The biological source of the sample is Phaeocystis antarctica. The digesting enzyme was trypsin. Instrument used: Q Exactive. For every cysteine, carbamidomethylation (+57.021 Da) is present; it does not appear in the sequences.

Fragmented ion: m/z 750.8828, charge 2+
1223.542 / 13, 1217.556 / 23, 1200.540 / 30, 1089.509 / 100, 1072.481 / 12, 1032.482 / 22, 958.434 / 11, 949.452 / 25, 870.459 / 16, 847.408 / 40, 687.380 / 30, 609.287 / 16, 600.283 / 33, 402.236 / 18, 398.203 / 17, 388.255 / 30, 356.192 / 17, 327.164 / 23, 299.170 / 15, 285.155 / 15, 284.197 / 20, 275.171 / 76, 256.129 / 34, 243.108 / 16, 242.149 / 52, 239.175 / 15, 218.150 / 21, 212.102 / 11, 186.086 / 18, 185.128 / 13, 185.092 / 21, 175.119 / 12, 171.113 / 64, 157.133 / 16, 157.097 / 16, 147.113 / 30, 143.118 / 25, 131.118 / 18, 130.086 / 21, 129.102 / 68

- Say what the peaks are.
  147.113 y1 +K; 218.150 y2 +A; 275.171 y3 +G; 388.255 y4 +I; 687.380 y7 +GNQ; 847.408 y8 +C; 1032.482 y10 +GQ; 1089.509 y11 +G; 1217.556 y12 +Q; 609.287 y12(2+); 171.113 b2 +VA; 284.197 b3 +I; 129.102 y1-18; 130.086 y1-17; 958.434 y9-17; 1072.481 y11-17; 1200.540 y12-17; 143.118 a2; 157.133 int(AI-28); 185.128 int(AI); 186.086 int(QG); 242.149 int(IQ); 243.108 int(NQ); 299.170 int(IQG); 356.192 int(NQI)

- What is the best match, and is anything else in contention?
  VAIQGGQCGNQIGAK
Reliability: 99%
Also possible: -

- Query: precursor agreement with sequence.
  The theoretical value, m/z 750.8830, yields a relative error of -0.3 ppm.

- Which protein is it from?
  Tubulin beta chain (PANT1444_LOCUS3371, A0A7S0E3J5), residues 5 to 19.

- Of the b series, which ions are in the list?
  b2 and b3.

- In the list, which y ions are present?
  y1, y2, y3, y4, y7, y8, y10, y11 and y12.